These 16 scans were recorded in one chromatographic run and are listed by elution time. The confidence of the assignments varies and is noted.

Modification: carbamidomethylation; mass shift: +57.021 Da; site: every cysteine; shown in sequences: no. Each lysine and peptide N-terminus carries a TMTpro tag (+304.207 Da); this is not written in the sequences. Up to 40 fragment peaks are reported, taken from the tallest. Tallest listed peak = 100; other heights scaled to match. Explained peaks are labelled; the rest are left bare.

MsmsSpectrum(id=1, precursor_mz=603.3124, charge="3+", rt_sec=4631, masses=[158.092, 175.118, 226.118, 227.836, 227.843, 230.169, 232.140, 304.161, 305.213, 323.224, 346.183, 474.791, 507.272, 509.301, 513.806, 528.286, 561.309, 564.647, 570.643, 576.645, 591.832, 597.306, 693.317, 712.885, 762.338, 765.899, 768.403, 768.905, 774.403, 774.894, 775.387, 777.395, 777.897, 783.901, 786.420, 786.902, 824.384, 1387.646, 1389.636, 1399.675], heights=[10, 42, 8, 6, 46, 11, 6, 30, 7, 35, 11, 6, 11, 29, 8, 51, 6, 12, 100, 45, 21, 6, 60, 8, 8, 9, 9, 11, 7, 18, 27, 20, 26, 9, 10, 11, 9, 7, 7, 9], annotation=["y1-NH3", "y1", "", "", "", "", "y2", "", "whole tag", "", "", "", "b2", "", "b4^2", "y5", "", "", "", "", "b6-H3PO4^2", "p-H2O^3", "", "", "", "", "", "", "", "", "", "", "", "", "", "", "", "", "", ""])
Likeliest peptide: SDSKSS[Phospho]PQAGR
Estimated confidence: 95%
Protein: F-actin-uncapping protein LRRC16A (CARMIL1, Q5VZK9)

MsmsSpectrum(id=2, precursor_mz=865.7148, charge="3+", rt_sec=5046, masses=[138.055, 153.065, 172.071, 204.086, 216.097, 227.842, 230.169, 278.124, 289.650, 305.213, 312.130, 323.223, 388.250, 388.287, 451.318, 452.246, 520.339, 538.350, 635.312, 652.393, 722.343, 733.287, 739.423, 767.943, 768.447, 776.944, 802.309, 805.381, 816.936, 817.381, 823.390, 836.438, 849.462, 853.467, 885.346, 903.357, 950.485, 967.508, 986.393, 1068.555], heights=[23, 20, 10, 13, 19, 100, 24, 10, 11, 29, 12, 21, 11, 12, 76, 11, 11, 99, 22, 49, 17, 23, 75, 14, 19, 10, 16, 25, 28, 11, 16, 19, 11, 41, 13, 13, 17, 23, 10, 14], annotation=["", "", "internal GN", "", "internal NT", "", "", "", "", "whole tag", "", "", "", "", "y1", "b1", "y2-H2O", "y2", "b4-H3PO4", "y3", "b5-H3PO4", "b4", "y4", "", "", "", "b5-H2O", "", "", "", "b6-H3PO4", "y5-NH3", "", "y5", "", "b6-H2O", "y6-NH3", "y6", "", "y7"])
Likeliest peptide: M[Oxidation]S[Phospho]GGSTM[Oxidation]SSGGGNTNNSNSK
Estimated confidence: 99%
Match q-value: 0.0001; Protein: LIM domain-binding protein 1 (LDB1, Q86U70)

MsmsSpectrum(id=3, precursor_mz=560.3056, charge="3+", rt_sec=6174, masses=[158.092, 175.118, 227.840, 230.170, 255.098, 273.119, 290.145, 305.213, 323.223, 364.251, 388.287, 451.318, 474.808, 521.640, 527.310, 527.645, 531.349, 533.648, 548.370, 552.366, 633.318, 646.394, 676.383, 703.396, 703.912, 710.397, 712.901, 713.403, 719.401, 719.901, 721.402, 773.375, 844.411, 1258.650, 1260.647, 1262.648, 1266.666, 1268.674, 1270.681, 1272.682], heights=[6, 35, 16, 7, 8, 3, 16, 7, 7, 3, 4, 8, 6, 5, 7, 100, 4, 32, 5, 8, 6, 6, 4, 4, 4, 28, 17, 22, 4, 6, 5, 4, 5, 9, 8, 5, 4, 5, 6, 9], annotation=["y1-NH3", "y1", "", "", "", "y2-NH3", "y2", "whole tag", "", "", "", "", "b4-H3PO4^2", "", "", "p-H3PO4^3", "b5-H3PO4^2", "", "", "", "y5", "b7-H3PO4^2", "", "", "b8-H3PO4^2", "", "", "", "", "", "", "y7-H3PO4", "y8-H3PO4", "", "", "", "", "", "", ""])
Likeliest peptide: KAAS[Phospho]LTEDR
Estimated confidence: 99%
Protein: Eukaryotic translation initiation factor 4 gamma 1 (EIF4G1, Q04637)

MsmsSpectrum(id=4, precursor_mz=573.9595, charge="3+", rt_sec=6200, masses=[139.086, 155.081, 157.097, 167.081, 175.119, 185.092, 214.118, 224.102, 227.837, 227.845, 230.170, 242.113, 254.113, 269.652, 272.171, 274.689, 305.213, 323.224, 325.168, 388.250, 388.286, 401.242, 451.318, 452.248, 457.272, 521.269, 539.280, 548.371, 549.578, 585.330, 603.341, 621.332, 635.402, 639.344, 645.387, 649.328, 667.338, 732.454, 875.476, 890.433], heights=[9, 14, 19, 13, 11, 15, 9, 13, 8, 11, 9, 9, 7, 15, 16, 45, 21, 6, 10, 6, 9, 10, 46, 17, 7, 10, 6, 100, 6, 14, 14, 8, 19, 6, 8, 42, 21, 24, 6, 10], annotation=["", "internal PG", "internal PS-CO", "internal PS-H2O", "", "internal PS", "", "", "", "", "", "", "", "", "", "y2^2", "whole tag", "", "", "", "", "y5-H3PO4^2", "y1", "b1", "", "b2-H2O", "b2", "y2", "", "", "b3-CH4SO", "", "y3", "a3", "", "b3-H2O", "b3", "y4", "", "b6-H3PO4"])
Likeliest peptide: M[Oxidation]SQPGS[Phospho]PSPK
Estimated confidence: 98%
Protein: Chromodomain-helicase-DNA-binding protein 4 (CHD4, Q14839)

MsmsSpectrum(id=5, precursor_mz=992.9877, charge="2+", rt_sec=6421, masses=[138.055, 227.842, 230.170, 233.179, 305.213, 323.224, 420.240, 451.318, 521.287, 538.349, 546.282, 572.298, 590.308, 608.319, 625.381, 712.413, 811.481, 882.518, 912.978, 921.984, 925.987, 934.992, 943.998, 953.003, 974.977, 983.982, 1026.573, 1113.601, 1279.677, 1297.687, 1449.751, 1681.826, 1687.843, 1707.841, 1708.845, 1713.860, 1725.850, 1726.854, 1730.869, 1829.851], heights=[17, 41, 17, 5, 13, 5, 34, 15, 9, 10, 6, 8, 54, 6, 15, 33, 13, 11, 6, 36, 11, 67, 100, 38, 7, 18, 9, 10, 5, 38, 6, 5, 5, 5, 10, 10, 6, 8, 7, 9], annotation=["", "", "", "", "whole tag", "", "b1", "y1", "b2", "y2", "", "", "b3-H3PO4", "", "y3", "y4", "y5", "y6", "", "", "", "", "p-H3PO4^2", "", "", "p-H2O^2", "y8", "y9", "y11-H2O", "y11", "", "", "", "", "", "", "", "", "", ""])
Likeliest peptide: DTS[Phospho]PSSGSAVSSSK
Estimated confidence: 75%
Other candidates: DTSPS[Phospho]SGSAVSSSK (confidence 20%)
Localization is not certain.
Protein: Periphilin-1 (PPHLN1, Q8NEY8)

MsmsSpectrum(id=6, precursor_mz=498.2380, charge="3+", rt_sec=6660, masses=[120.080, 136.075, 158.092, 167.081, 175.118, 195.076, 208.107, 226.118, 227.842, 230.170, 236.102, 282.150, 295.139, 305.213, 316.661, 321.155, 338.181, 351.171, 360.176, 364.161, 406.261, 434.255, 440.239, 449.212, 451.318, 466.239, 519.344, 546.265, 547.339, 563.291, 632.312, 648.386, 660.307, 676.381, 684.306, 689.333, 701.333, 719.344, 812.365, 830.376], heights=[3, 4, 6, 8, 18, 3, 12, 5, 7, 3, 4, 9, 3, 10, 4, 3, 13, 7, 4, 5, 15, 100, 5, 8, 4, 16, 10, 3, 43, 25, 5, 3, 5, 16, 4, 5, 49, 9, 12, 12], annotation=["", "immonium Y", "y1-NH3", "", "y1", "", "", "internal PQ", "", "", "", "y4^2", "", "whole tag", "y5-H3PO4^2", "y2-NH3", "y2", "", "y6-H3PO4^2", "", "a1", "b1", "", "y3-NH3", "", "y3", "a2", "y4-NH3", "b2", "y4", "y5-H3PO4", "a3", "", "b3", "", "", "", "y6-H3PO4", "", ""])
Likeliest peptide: EIESS[Phospho]PQYR
Estimated confidence: 98%
Protein: Ataxin-2-like protein (ATXN2L, Q8WWM7)

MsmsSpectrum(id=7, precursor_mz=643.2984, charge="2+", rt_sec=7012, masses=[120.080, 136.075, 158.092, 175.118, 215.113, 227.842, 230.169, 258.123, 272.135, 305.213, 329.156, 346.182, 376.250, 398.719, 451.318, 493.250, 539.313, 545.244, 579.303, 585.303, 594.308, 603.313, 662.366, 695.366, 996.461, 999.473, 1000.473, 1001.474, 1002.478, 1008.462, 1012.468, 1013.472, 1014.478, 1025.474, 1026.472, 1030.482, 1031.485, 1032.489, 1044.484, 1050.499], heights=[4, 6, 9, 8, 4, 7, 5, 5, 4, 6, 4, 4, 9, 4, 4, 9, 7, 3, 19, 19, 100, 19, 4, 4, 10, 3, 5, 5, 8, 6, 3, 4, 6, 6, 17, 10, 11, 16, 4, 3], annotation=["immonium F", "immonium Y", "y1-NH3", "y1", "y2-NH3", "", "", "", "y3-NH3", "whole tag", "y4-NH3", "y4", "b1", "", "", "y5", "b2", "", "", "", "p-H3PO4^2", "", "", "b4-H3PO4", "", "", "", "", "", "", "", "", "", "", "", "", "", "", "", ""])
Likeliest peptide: AYSS[Phospho]FGGGR
Estimated confidence: 60%
Other candidates: AYS[Phospho]SFGGGR (confidence 40%)
Localization is not certain.
Protein: Eukaryotic translation initiation factor 4H (EIF4H, Q15056)

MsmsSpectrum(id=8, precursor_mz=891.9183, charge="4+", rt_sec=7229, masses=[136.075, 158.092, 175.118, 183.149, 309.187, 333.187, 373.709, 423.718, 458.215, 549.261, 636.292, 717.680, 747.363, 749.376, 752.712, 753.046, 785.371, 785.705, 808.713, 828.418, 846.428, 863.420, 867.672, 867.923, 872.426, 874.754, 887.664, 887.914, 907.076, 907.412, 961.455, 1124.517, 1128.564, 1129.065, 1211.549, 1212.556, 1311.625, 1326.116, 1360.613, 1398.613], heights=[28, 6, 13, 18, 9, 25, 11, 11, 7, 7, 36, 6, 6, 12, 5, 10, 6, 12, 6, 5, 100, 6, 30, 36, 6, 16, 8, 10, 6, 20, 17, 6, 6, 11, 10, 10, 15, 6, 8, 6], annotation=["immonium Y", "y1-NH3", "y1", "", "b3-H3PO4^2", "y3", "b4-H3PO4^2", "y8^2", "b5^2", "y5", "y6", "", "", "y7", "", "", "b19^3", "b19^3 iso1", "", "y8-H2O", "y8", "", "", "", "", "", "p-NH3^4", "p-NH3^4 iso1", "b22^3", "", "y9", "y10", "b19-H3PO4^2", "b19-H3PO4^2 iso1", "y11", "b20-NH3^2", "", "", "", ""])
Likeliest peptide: RS[Phospho]SEASQAEGRPQNVSVADSYDPISTDASR
Estimated confidence: 45%
Other candidates: RSS[Phospho]EASQAEGRPQNVSVADSYDPISTDASR (confidence 45%)
Localization is not certain.
Protein: Transcriptional activator GLI3 (GLI3, P10071)

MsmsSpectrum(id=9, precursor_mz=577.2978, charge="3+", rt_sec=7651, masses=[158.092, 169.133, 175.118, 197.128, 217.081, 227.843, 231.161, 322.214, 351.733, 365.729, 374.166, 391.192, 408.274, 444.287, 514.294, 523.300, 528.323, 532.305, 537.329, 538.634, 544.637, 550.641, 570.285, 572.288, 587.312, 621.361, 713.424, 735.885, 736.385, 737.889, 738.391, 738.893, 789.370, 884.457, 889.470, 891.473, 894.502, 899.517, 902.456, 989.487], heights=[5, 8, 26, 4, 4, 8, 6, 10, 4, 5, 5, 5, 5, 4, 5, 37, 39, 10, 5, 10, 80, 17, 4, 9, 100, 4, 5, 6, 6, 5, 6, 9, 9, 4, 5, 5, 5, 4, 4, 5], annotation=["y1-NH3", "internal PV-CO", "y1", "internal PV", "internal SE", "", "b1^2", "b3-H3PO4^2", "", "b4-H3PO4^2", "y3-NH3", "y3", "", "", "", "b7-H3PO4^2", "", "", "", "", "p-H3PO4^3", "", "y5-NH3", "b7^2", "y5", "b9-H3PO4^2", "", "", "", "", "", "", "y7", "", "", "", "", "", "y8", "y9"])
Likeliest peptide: RLS[Phospho]SLSDPVSER
Estimated confidence: 98%
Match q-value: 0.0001; Protein: Sorbin and SH3 domain-containing protein 1 (SORBS1, Q9BX66)

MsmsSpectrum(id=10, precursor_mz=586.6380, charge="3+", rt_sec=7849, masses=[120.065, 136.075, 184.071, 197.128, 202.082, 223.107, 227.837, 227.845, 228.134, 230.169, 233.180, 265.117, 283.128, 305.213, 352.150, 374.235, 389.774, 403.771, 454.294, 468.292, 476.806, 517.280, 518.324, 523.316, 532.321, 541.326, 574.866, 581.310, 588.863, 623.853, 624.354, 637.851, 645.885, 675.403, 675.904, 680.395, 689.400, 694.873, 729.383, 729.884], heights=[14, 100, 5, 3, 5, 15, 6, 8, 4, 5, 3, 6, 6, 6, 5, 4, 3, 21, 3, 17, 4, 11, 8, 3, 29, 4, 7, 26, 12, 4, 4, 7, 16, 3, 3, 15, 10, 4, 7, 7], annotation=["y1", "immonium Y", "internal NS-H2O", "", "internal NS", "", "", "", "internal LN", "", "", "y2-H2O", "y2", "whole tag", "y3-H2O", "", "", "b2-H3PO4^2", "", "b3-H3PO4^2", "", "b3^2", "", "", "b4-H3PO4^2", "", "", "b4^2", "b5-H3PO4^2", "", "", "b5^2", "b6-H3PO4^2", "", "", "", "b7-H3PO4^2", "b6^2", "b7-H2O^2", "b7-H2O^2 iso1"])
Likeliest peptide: S[Phospho]KEQLNSYT
Estimated confidence: 99%
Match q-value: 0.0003; Protein: Isoform 4 of Neuronal membrane glycoprotein M6-b (GPM6B, Q13491-4)

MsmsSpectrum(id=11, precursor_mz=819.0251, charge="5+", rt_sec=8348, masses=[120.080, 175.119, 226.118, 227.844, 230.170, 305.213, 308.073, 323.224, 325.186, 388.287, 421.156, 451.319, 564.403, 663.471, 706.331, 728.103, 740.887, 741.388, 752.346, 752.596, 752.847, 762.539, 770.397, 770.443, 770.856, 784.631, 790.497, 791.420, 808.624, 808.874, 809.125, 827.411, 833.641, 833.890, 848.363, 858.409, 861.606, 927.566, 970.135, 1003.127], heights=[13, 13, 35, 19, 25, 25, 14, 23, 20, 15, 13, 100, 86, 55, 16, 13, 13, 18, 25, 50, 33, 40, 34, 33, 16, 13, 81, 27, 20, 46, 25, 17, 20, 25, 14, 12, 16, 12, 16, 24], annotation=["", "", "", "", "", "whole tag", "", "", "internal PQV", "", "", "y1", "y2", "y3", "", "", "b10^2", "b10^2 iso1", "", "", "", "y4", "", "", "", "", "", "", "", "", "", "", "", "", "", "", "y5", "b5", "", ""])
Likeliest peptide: RIQPQPPDEDGDHS[Phospho]DKEDEQPQVVVLK
Estimated confidence: 90%
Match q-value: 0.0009; Protein: Uncharacterized protein KIAA1143 (KIAA1143, Q96AT1)

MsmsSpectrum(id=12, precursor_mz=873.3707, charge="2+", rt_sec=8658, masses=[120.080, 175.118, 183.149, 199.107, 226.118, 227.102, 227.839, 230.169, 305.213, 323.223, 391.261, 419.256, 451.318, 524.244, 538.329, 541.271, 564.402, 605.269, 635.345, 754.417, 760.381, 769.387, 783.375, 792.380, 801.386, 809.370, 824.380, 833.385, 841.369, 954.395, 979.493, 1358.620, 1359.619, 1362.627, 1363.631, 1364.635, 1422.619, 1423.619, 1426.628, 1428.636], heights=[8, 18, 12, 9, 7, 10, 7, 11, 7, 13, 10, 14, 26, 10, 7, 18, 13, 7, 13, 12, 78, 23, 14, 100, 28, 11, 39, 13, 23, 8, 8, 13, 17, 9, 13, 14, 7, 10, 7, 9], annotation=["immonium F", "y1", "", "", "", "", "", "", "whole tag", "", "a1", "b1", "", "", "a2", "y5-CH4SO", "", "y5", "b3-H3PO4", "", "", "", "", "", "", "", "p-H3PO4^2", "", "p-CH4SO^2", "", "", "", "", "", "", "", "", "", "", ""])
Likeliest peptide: NFS[Phospho]FM[Oxidation]NPGM[Oxidation]ER
Estimated confidence: 90%
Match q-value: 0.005; Protein: Protein kinase C theta type (PRKCQ, Q04759)

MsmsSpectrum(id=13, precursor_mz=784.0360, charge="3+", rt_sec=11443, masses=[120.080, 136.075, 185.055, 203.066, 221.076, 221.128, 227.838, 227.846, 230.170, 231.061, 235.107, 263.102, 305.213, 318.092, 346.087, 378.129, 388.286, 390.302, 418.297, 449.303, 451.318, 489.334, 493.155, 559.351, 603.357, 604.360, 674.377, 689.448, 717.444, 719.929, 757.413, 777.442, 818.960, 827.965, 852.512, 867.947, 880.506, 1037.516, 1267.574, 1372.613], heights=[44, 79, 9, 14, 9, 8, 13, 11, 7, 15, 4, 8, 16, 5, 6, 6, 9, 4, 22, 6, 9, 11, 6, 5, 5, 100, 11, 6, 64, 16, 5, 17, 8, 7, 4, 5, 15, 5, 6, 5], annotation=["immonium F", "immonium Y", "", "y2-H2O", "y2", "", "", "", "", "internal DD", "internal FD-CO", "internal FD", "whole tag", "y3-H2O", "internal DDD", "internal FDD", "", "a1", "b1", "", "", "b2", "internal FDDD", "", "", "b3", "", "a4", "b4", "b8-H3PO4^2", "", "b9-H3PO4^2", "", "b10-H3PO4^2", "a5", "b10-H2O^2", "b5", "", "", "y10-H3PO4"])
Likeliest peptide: LADLYGS[Phospho]KDTFDDDS
Estimated confidence: 99%
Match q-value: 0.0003; Protein: Cadherin-11 (CDH11, P55287)

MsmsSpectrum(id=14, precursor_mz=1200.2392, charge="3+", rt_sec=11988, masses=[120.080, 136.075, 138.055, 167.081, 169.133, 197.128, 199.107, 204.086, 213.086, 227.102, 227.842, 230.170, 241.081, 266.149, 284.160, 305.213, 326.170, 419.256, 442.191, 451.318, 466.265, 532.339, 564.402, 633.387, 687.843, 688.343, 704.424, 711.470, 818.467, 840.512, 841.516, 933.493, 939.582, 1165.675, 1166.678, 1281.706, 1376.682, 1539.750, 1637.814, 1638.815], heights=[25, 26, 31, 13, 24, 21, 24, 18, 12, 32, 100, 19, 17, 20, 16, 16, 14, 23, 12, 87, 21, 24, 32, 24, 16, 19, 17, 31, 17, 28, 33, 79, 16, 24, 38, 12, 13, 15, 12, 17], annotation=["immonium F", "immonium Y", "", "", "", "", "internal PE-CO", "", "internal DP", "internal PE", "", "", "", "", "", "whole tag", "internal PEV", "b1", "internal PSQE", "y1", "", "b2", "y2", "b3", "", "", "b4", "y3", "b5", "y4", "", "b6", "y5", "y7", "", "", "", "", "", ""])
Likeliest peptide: NLTANDPSQEYVAS[Phospho]EGEEDPEVEFLK
Estimated confidence: 60%
Other candidates: NLTANDPSQEY[Phospho]VASEGEEDPEVEFLK (confidence 20%); NLTANDPS[Phospho]QEYVASEGEEDPEVEFLK (confidence 10%)
Localization is not certain.
Protein: Corepressor interacting with RBPJ 1 (CIR1, Q86X95)

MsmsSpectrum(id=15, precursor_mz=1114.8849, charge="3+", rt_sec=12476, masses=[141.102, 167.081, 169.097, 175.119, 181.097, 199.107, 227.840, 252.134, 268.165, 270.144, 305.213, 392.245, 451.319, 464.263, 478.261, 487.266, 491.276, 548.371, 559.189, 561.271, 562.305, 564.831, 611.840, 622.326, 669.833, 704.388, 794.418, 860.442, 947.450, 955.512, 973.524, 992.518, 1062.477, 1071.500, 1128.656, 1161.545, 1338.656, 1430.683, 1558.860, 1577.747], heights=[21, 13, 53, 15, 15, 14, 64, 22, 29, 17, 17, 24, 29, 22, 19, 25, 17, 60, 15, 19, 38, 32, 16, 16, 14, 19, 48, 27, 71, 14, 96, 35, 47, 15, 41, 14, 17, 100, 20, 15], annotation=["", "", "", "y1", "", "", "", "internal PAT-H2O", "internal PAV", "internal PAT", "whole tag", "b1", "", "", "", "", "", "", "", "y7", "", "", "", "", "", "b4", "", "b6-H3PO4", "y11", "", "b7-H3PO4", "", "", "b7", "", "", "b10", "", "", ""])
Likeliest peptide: SPSQS[Phospho]SLPAVVVETFPATVNGTVEGGSGAGR
Estimated confidence: 50%
Other candidates: SPSQSS[Phospho]LPAVVVETFPATVNGTVEGGSGAGR (confidence 35%)
Localization is not certain.
Protein: Isoform BIN1-10-13 of Myc box-dependent-interacting protein 1 (BIN1, O00499-9)

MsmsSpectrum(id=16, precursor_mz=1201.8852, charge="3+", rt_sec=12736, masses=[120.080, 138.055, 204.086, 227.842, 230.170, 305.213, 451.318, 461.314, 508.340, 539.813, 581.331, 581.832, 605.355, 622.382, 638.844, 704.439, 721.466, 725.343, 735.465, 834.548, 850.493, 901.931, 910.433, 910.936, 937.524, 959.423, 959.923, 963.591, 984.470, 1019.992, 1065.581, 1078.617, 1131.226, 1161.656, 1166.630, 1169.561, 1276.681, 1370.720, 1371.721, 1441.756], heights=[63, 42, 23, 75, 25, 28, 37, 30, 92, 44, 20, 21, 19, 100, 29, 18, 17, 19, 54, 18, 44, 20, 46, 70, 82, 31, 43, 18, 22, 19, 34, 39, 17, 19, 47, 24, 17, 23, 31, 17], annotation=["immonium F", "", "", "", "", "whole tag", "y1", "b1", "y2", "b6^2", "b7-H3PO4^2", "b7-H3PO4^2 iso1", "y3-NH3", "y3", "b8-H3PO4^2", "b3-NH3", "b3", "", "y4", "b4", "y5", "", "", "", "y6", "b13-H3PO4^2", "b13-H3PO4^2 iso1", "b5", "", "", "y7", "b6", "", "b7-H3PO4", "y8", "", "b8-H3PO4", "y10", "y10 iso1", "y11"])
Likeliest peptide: RIFIEDT[Phospho]DS[Phospho]ETEDFAGFTQSDLNGK
Estimated confidence: 55%
Other candidates: RIFIEDT[Phospho]DSET[Phospho]EDFAGFTQSDLNGK (confidence 40%)
Localization is not certain.
Protein: Cell division cycle-associated 7-like protein (CDCA7L, Q96GN5)

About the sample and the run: The material is from Homo sapiens. Recorded for this sample: method: TMTpro 18-plex, Orbitrap HCD MS2. Enzymatic digestion was performed using trypsin. Fragmentation = HCD.